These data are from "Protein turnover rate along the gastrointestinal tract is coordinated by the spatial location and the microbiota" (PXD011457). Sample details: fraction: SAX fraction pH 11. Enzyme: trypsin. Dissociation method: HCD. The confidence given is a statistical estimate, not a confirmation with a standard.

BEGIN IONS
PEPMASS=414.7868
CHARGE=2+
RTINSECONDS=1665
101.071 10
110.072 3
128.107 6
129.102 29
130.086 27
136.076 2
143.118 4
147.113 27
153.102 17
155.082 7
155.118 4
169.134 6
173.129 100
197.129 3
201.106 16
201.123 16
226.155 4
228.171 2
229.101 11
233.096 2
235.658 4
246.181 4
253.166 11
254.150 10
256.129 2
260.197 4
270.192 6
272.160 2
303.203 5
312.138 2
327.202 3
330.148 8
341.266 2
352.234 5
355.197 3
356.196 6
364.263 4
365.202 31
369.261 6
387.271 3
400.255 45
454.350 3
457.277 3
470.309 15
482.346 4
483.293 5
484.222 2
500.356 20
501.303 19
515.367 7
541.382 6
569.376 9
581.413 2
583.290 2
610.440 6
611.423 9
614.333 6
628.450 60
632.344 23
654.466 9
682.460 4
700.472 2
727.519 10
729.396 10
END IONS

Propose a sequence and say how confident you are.
TVIRVLK, probability 0.99

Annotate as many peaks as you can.
147.11 = y1+ | 260.20 = y2+ | 515.37 = y4+ | 628.45 = y5+ | 727.52 = y6+ | 364.26 = y6++ | 201.12 = b2+ | 470.31 = b4+ | 235.66 = b4++ | 569.38 = b5+ | 682.46 = b6+ | 129.10 = y1-H2O+ | 130.09 = y1-NH3+ | 611.42 = y5-NH3+ | 173.13 = a2+ | 541.38 = a5+ | 654.47 = a6+ | 270.19 = int IR | 369.26 = int VIR | 482.35 = int IRVL
Further peaks fit a co-eluting peptide: VPMTPGVK, 2+, precursor 414.74. Ions: 197.13 = b2+ | 246.18 = y2+ | 303.20 = y3+ | 400.26 = y4+ | 501.30 = y5+ | 583.29 = b6+ | 632.34 = y6+ | 729.40 = y7+